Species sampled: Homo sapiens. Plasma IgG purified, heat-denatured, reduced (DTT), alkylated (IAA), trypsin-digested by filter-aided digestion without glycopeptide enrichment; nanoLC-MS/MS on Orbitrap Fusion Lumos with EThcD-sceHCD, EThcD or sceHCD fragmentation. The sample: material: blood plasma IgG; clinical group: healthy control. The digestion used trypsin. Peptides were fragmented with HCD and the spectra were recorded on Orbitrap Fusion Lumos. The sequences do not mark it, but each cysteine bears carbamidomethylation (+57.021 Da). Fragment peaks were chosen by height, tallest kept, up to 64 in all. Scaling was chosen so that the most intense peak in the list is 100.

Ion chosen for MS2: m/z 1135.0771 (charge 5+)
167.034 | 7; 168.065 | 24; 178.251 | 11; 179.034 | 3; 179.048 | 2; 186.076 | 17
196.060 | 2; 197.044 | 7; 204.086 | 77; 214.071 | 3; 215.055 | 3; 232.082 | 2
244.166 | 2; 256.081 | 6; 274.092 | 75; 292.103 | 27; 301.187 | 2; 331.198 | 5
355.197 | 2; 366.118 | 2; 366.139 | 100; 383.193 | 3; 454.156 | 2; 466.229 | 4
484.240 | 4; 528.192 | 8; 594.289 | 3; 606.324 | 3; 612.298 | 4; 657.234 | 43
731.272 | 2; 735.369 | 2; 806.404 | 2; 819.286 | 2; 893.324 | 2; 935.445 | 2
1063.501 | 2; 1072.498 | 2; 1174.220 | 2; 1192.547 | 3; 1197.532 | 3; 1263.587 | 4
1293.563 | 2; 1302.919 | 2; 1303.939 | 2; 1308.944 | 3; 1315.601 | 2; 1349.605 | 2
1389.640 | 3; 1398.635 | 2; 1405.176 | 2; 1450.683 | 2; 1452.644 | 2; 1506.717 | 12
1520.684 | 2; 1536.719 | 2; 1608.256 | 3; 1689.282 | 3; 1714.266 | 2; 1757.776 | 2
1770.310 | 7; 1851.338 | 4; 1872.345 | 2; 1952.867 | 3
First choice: LPTQN[Glycan:HexNAc5Hex6NeuAc3]ITFQTESSVAEQEAEFQSPK at M+1 (90%)
Modified residues: an N-glycan of composition HexNAc5Hex6NeuAc3 on N5
Chemical formula: C231H365N39O124
Calculated mass: 5669.3454 Da
Explained intensity: 79%
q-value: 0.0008
Taxon: Homo sapiens
Measured neutral mass: 5670.349 Da (M+1 peak)
Residues whose order the peaks leave open: L1-E11, S12-V14, F21-Q22, P24-K25
Peak assignments: y2 = 244.166, y3 = 331.198, y5 = 606.324, y6 = 735.369, y7 = 806.404, y8 = 935.445, y9 = 1063.501, y10 = 1192.547, y11 = 1263.587, y14 = 1536.719, HexNAc-2H2O oxonium = 168.065, HexNAc-H2O oxonium = 186.076, HexNAc oxonium = 204.086, NeuAc-H2O oxonium = 274.092, NeuAc oxonium = 292.103, HexHexNAc oxonium = 366.139, Hex2HexNAc oxonium = 528.192, HexHexNAcNeuAc oxonium = 657.234, Y0++ = 1405.176, Y1++ = 1506.717, Y2++ = 1608.256, Y3++ = 1689.282, Y4++ = 1770.310, Y5++ = 1851.338